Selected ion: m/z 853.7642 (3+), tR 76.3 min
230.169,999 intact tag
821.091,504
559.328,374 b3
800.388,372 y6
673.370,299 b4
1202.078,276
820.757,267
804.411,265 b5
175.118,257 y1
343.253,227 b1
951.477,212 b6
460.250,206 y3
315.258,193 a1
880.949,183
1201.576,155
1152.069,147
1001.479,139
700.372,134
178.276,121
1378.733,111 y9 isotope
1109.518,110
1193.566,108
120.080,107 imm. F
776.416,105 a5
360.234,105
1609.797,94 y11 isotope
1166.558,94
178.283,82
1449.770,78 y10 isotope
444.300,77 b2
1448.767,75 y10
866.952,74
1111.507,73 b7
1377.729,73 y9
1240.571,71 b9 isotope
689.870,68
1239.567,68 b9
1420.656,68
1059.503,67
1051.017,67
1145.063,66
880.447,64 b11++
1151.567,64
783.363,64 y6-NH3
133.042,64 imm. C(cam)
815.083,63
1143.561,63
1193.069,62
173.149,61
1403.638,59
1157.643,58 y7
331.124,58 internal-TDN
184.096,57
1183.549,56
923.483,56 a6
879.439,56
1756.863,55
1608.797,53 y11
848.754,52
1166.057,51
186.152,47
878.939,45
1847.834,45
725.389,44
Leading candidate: (+229.16)-ITDNMFC(+57.02)AGYK(+229.16)PNEGK(+100.02)R
Est. probability: 90%
Not ruled out: none
Modified residues: a TMT 6/10/11-plex tag on the N-terminus, carbamidomethylation on C7, a TMT 6/10/11-plex tag on K11 and succinylation on K16; Elemental formula: C105[13C]8H177N27[15N]2O34S2; Theoretical neutral mass: 2558.2663 Da; Precursor mass error: +1.7 ppm; Explained intensity: 56%; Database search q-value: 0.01; Protein match: Prothrombin (F2, A0A8C0SEK6); Position in protein: 558-574; Stretches of unproven order: P12-E14, G15-K16

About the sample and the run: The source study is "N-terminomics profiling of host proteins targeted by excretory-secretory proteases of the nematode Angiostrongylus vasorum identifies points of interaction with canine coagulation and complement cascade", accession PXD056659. The study covers Canis lupus familiaris and Angiostrongylus vasorum. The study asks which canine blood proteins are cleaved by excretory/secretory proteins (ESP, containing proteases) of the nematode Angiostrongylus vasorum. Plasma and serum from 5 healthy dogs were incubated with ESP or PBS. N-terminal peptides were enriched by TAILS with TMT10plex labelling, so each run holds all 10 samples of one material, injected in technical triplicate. ProteoMiner enrichment, reduction/alkylation, TMT10plex N-terminal labelling, pooling, trypsin digestion, HPG-ALD polymer negative selection (TAILS), C18 cleanup; nanoLC C18 Orbitrap Fusion Lumos DDA, HCD, positive mode. Sample details: material: serum; health: healthy; tmt channels: Angiostrongylus vasorum ESP-treated and PBS control, 5 dogs each; extract: post-polymer N-terminal peptides (TAILS). The digesting enzyme was trypsin. Peptides were fragmented with HCD and the spectra were recorded on Orbitrap Fusion Lumos.